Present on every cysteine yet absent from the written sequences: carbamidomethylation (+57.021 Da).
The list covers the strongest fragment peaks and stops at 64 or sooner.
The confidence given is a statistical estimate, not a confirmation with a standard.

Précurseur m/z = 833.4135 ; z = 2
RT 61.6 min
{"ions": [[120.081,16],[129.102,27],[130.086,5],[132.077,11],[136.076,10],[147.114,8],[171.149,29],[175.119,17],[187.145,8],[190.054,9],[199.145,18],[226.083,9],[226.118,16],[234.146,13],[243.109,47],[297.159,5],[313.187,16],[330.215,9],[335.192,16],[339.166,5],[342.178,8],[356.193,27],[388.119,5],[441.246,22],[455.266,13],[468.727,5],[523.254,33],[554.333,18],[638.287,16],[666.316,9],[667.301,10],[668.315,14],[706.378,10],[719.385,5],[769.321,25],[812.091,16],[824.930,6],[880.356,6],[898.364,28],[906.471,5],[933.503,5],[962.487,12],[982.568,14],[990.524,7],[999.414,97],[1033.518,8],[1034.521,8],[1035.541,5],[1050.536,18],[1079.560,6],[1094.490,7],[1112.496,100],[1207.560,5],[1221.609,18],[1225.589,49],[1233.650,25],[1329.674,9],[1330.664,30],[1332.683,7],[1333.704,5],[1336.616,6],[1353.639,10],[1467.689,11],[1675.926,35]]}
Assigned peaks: 129.102: y1-H2O+, 130.086: y1-NH3+, 147.114: y1+, 171.149: a2+, 199.145: b2+, 234.146: y2+, 243.109: int(NQ), 313.187: b3+, 335.192: y3+, 342.178: int(VNQ), 356.193: int(NQL), 441.246: b4+, 455.266: int(VNQL), 523.254: y5+, 554.333: b5+, 638.287: y6+, 668.315: y12-H2O++, 769.321: y7+, 880.356: y8-H2O+, 898.364: y8+, 999.414: y9+, 1094.490: y10-H2O+, 1112.496: y10+, 1207.560: y11-H2O+, 1225.589: y11+, 1336.616: y12-NH3+, 1353.639: y12+, 1467.689: y13+
Call: VVNQLLTEMDGMTSK
Certainty: almost certain, 99%
Mods: none
Calculated mass: 1664.8113 Da
Precursor error: +0.7 ppm
Cleavages seen: 12 of 14
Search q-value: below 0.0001

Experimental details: Derived from Sordaria macrospora. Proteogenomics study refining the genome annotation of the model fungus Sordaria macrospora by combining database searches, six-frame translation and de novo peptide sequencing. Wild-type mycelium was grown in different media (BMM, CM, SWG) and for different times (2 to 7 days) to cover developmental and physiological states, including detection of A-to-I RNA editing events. The peptides come from proteins digested with trypsin.